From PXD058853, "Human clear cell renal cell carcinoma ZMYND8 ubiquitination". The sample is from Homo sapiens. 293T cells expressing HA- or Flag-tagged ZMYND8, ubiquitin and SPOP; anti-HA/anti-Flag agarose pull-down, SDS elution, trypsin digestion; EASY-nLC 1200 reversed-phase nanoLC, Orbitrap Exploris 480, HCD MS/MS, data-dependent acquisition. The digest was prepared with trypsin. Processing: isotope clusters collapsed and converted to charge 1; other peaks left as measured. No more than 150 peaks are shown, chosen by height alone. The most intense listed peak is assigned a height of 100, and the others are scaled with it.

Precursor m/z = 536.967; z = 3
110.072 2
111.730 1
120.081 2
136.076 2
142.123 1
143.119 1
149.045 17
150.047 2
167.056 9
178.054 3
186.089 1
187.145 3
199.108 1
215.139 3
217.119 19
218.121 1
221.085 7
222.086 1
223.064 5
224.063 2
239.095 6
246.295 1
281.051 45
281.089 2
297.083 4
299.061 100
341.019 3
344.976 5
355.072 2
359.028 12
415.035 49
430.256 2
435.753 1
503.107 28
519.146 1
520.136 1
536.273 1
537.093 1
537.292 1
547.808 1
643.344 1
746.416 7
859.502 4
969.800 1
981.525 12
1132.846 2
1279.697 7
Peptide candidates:
#1 GIHHPTPIQIQGIPT, 0.90
Modifications: none
Calculated monoisotopic mass: 1607.8784 Da
Share of listed intensity explained: 12%
Bonds covered: 5 of 14
Protein: Probable ATP-dependent RNA helicase DDX41 (DDX41, Q9UJV9)
Species: Homo sapiens
Measured neutral mass: 1607.879 Da
Fragment matches: immonium H 110.072; a2 143.119; y2-H2O 199.108; y2 217.119; y2 13C 218.121; b10^2 547.808; b6 643.344; b9 981.525; b12 1279.697